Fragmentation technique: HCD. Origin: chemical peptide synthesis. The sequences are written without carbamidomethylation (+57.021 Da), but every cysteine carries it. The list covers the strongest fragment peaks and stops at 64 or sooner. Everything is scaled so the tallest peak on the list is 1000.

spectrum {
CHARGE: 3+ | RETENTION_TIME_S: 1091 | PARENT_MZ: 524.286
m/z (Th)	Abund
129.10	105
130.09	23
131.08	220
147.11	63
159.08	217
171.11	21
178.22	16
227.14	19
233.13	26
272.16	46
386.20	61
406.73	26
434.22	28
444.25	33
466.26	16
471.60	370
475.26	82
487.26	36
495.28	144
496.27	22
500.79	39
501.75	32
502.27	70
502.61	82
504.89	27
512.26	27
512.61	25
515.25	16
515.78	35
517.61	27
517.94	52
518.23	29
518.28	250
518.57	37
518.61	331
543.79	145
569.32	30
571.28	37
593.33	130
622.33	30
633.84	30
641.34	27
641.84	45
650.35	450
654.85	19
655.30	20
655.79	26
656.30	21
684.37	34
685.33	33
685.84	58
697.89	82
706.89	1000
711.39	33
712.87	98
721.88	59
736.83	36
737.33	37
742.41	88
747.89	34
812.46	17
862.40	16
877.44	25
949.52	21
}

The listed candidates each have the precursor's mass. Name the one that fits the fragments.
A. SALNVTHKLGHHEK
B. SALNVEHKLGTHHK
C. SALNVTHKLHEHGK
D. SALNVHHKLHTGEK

Which one? D, SALNVHHKLHTGEK. The matched b and y ions number 10 for A, 10 for B, 11 for C and 21 for D.

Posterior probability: 99%
Annotation: {"y1-H2O": 129.10, "y1-NH3": 130.09, "a2": 131.08, "y1": 147.11, "b2": 159.08, "b3": 272.16, "b4": 386.20, "y7^2": 406.73, "y4": 434.22, "b8^2": 444.25, "y8-H2O^2": 466.26, "y12^3": 471.60, "y8^2": 475.26, "y13^3": 495.28, "b9^2": 500.79, "precursor-H2O^3": 518.28, "precursor-NH3^3": 518.61, "y9^2": 543.79, "b10^2": 569.32, "y5": 571.28, "y10^2": 593.33, "b6": 622.33, "y11-H2O^2": 641.34, "y11-NH3^2": 641.84, "y11^2": 650.35, "y6": 684.37, "y12-H2O^2": 697.89, "y12^2": 706.89, "b13^2": 712.87, "y13^2": 742.41, "y7": 812.46, "y8": 949.52}